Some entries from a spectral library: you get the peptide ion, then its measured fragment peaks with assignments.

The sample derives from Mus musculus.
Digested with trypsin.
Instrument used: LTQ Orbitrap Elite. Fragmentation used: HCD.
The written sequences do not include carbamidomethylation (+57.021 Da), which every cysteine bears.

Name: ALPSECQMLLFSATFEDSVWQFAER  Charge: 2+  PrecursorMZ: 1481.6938
1) 175.119; 0.36 y1
2) 178.276; 0.19
3) 178.296; 0.28
4) 296.124; 0.20 int. PSE-H2O
5) 314.136; 0.26 int. PSE
6) 375.199; 0.35 y3
7) 420.138; 0.13 int. CQM
8) 474.166; 0.28 int. PSEC
9) 491.193; 0.13
10) 522.267; 0.35 y4
11) 602.224; 0.43 int. PSECQ
12) 604.262; 0.11
13) 650.326; 0.38 y5
14) 657.271; 0.11
15) 733.267; 0.35 int. PSECQM
16) 786.352; 0.11 b7
17) 815.455; 0.12
18) 818.351; 0.19
19) 829.338; 0.13
20) 836.403; 0.67 y6
21) 846.350; 0.53
22) 917.389; 0.31 b8
23) 935.475; 0.12 y7
24) 942.411; 0.11
25) 952.453; 0.17
26) 959.430; 0.47
27) 985.435; 0.14
28) 1002.469; 0.13 a9
29) 1013.462; 0.13 b9-NH3
30) 1022.500; 0.46 y8
31) 1023.506; 0.50 y17(2+)
32) 1024.532; 0.12
33) 1030.473; 0.51 b9
34) 1057.593; 0.14
35) 1107.517; 0.14
36) 1137.538; 0.21 y9
37) 1143.550; 0.23 b10
38) 1157.549; 0.11
39) 1170.680; 0.13
40) 1266.574; 0.28 y10
41) 1267.576; 0.30 y10+i
42) 1268.558; 0.12
43) 1290.634; 0.12 b11
44) 1291.626; 0.16
45) 1303.626; 0.13
46) 1336.637; 0.12
47) 1381.630; 0.13
48) 1390.121; 0.29
49) 1413.638; 0.25 y11
50) 1414.655; 0.33
51) 1473.712; 0.15
52) 1514.685; 0.43 y12
53) 1515.686; 0.46 y12+i
54) 1585.722; 0.26 y13
55) 1586.724; 0.43 y13+i
56) 1672.747; 0.65 y14
57) 1673.753; 1.00 y14+i
58) 1716.361; 0.19
59) 1797.947; 0.12
60) 1819.815; 0.56 y15
61) 1820.824; 0.86 y15+i
62) 1932.906; 0.21 y16
63) 1933.892; 0.55
64) 1934.924; 0.27
Match confidence: secure, 99%

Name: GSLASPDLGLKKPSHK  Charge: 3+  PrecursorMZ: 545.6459
1) 129.102; 0.30 y1-H2O
2) 136.076; 0.19
3) 145.061; 0.08 b2
4) 147.113; 0.11 y1
5) 157.133; 0.13 int. LA-CO
6) 159.076; 0.05 int. AS
7) 173.128; 0.15 int. SL-CO
8) 175.119; 0.09
9) 178.281; 0.09
10) 185.092; 0.05 int. SP
11) 185.128; 0.12 int. LA
12) 201.123; 0.08 int. SL
13) 212.139; 0.08
14) 213.087; 0.18 int. PD
15) 216.134; 0.06
16) 217.137; 0.14
17) 235.144; 0.06
18) 240.134; 0.62 b3-H2O
19) 249.160; 0.09
20) 258.145; 0.16 b3
21) 272.164; 0.05
22) 284.170; 0.08 y2
23) 300.120; 0.14 int. SPD
24) 322.187; 0.08
25) 326.172; 0.05 int. PDL
26) 329.182; 0.07 b4
27) 373.192; 0.07
28) 414.719; 0.07
29) 450.247; 0.06 y4-H2O
30) 468.259; 0.28 y4
31) 495.315; 0.10 y9-H2O(2+)
32) 504.321; 0.33 y9(2+)
33) 537.307; 0.13
34) 539.640; 0.07 precursor-H2O(3+)
35) 561.834; 0.08 y10(2+)
36) 578.343; 0.05 y5-H2O
37) 580.825; 0.11
38) 589.831; 0.10
39) 596.352; 0.15 y5
40) 601.356; 0.20 y11-H2O(2+)
41) 610.362; 0.95 y11(2+)
42) 616.342; 0.08
43) 619.316; 0.12
44) 625.349; 0.10
45) 644.873; 0.24 y12-H2O(2+)
46) 646.355; 0.05
47) 653.878; 1.00 y12(2+)
48) 656.817; 0.07
49) 671.386; 0.05
50) 680.391; 0.35 y13-H2O(2+)
51) 689.396; 0.96 y13(2+)
52) 718.384; 0.15
53) 724.446; 0.12 y6
54) 724.835; 0.05
55) 736.928; 0.06 y14-H2O(2+)
56) 745.938; 0.19 y14(2+)
57) 763.342; 0.12
58) 837.532; 0.05 y7
59) 846.445; 0.10
60) 873.478; 0.06
61) 874.482; 0.11
62) 894.550; 0.24 y8
63) 1007.630; 0.06 y9
64) 1122.665; 0.05 y10
Match confidence: secure, 99%

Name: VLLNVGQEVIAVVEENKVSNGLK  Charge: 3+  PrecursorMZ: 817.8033
1) 120.081; 0.19
2) 129.102; 0.20 y1-H2O
3) 130.084; 0.08 y1-NH3
4) 133.528; 0.08
5) 136.076; 0.18
6) 147.113; 0.10 y1
7) 171.649; 0.07
8) 173.128; 0.50
9) 178.276; 0.43
10) 178.297; 0.38
11) 185.165; 0.74 a2
12) 185.924; 0.08
13) 186.123; 0.18
14) 198.089; 0.08
15) 199.180; 0.09 int. LL-CO
16) 201.123; 0.27
17) 213.160; 0.80 b2
18) 215.141; 0.11
19) 216.096; 0.09
20) 227.176; 0.09 int. LL
21) 228.134; 0.42 int. LN
22) 232.028; 0.10
23) 285.202; 0.10
24) 295.452; 0.10
25) 315.133; 0.15 int. GQE
26) 326.245; 0.13 b3
27) 327.205; 0.14 int. LNV
28) 341.217; 0.13 int. LLN
29) 343.057; 0.09
30) 414.199; 0.18 int. VGQE
31) 440.285; 0.20 b4
32) 518.294; 0.12 y5
33) 539.349; 0.12 b5
34) 596.345; 0.11
35) 611.870; 0.12
36) 707.675; 0.11
37) 758.347; 0.13
38) 799.960; 0.13 y15(2+)
39) 819.464; 0.14
40) 864.475; 0.19 y16(2+)
41) 864.980; 0.23 y16(2+)+i
42) 924.092; 0.17
43) 929.008; 0.18
44) 957.020; 1.00 y18(2+)
45) 1006.554; 0.25 y19(2+)
46) 1007.060; 0.33 y19(2+)+i
47) 1007.544; 0.19
48) 1063.573; 0.26 y20(2+)
49) 1064.072; 0.58 y20(2+)+i
50) 1069.036; 0.23
51) 1069.551; 0.41
52) 1117.583; 0.26 y10
53) 1120.123; 0.35 y21(2+)
54) 1126.567; 0.16
55) 1127.083; 0.16
56) 1216.654; 0.42 y11
57) 1267.594; 0.12
58) 1315.732; 0.17 y12
59) 1316.716; 0.20
60) 1386.757; 0.31 y13
61) 1387.741; 0.20
62) 1499.826; 0.21 y14
Match confidence: probable, 90%

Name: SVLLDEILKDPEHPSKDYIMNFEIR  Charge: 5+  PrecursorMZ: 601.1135
1) 120.081; 0.10 imm(F)
2) 129.102; 0.12
3) 136.076; 0.15 imm(Y)
4) 143.118; 0.06
5) 157.134; 0.28
6) 159.113; 1.00 a2
7) 175.119; 0.06 y1
8) 178.287; 0.16
9) 185.129; 0.22
10) 187.108; 0.24 b2
11) 199.180; 0.24
12) 201.123; 0.13
13) 207.113; 0.18
14) 227.176; 0.11
15) 229.118; 0.11
16) 235.108; 0.11
17) 245.077; 0.07
18) 284.198; 0.07
19) 288.203; 0.13 y2
20) 358.161; 0.08 int. LDE
21) 417.245; 0.07 y3
22) 471.247; 0.10 int. LLDE
23) 487.297; 0.06
24) 514.243; 0.06
25) 520.264; 0.06
26) 557.309; 0.07
27) 564.311; 0.15 y4
28) 625.975; 0.16 y15(3+)
29) 634.366; 0.08
30) 638.845; 0.32
31) 644.348; 0.27
32) 648.323; 0.07
33) 660.354; 0.12
34) 663.021; 0.09
35) 663.357; 0.49
36) 676.343; 0.12 int. PEHPSK
37) 676.598; 0.06
38) 678.356; 0.27 y5
39) 700.366; 0.24
40) 704.364; 0.08 int. PSKDYI
41) 704.613; 0.24
42) 704.864; 0.22
43) 706.370; 0.33
44) 707.027; 0.14
45) 714.369; 0.06
46) 718.860; 0.20
47) 739.392; 0.22
48) 744.706; 0.08 y18(3+)
49) 745.397; 0.09 b13(2+)
50) 756.880; 0.20 y12(2+)
51) 762.421; 0.06
52) 784.380; 0.32
53) 809.397; 0.24 y6
54) 825.418; 0.10
55) 827.439; 0.06
56) 860.449; 0.06
57) 860.951; 0.13
58) 863.760; 0.24 y21(3+)
59) 891.446; 0.06
60) 901.457; 0.07 y22(3+)
61) 904.494; 0.06
62) 938.458; 0.08 y15(2+)
63) 940.523; 0.15
64) 994.530; 0.17
Match confidence: secure, 99%